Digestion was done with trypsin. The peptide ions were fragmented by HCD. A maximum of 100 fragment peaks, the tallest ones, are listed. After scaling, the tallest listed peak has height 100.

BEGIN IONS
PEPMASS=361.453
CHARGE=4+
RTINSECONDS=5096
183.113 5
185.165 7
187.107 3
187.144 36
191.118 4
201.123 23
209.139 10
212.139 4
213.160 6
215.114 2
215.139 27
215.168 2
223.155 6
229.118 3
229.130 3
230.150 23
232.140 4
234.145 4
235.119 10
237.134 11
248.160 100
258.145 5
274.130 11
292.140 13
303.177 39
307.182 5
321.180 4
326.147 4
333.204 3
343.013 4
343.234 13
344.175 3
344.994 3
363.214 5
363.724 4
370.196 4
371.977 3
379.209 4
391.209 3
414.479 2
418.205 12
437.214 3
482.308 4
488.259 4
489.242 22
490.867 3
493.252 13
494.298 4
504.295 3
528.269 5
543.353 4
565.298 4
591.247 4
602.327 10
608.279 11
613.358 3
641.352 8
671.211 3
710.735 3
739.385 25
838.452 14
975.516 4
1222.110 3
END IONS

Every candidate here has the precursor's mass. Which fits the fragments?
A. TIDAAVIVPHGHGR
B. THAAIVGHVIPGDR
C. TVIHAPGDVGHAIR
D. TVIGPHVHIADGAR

D, i.e. TVIGPHVHIADGAR.

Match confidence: near certain
Peak labels: y3+ (303.177), y4+ (418.205), y5+ (489.242), y6+ (602.327), y7+ (739.385), y7++ (370.196), y8+ (838.452), y9+ (975.516), y9++ (488.259), y11++ (565.298), b2+ (201.123), y2-NH3+ (229.130), y10-NH3++ (528.269), b2-H2O+ (183.113), b10-H2O++ (504.295), GPH internal (292.140), GPHV internal (391.209), HIAD internal (437.214)